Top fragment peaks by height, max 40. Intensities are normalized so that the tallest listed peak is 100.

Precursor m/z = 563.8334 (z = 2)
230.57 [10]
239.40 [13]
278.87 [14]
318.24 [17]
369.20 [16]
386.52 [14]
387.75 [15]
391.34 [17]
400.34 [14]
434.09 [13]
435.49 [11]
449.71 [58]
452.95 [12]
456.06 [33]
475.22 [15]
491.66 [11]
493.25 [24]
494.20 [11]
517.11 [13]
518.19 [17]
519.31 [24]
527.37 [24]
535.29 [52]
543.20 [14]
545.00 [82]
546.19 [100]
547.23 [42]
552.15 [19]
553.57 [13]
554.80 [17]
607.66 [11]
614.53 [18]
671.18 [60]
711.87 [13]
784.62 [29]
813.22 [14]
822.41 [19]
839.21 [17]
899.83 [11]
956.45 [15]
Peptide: GIGDIGNIVLR (confident, 99%)
Modifications: none; Formula: C49H87N15O15; Theoretical neutral mass: 1125.6506 Da; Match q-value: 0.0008; From protein: Ribonuclease J (rnj, A0A2T5IRA8); Location: 448-458; Residues whose order the peaks leave open: G3-D4, N7-V9, L10-R11
Matched peaks: 369.20 -> y3-H2O | 456.06 -> b5 | 535.29 -> y10^2 | 554.80 -> p-H2O^2 | 614.53 -> y5 | 671.18 -> y6 | 784.62 -> y7 | 822.41 -> b9-NH3 | 839.21 -> b9 | 956.45 -> y9

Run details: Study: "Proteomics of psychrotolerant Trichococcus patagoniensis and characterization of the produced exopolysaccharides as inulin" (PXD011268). The sample was taken from Trichococcus patagoniensis. Sample details: strain: DSM 18806T; material: cells; treatment: growth at 30 °C; extract: French press lysate, in-gel tryptic digest; fraction: gel slice a. Digested with trypsin. Acquired on LTQ Orbitrap with CID. Fragment masses are of low resolution, good to about 0.5 m/z.